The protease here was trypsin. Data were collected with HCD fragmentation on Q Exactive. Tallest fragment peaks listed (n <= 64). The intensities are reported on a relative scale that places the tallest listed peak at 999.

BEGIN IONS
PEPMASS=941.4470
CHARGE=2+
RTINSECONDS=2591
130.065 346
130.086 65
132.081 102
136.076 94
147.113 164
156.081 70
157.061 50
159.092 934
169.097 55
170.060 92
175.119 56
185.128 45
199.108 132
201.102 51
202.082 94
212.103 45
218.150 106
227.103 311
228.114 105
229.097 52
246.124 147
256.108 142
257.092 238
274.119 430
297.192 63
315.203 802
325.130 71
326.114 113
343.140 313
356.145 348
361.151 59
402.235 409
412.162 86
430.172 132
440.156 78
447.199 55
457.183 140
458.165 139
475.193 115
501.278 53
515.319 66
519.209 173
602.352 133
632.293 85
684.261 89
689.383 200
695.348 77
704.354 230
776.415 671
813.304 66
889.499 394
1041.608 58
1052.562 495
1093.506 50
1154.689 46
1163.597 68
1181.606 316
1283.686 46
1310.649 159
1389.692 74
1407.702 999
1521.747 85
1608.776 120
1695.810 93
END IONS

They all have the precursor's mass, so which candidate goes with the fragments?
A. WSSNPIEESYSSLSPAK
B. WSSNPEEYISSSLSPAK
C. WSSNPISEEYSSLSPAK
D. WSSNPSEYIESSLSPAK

(B)
b and y ions that find a matching peak: 16 for A, 20 for B, 16 for C and 16 for D.

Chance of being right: 0.99
Explained peaks:
y1-NH3 130.086
imm. Y 136.076
y1 147.113
imm. W 159.092
internal PA 169.097
internal PE-CO 199.108
internal SN 202.082
internal NP 212.103
y2 218.150
internal PE 227.103
a2 246.124
b2-H2O 256.108
b2 274.119
y3-H2O 297.192
y3 315.203
b3-H2O 343.140
internal PEE 356.145
b3 361.151
y4 402.235
a4 447.199
b4-H2O 457.183
b4-NH3 458.165
b4 475.193
y5 515.319
internal PEEY 519.209
y6 602.352
internal PEEYI 632.293
b6-NH3 684.261
y7 689.383
y13-H2O++ 695.348
y13++ 704.354
y8 776.415
b7-NH3 813.304
y9 889.499
y10 1052.562
y11-H2O 1163.597
y11 1181.606
y12 1310.649
y13-H2O 1389.692
y13 1407.702
y14 1521.747
y15 1608.776
y16 1695.810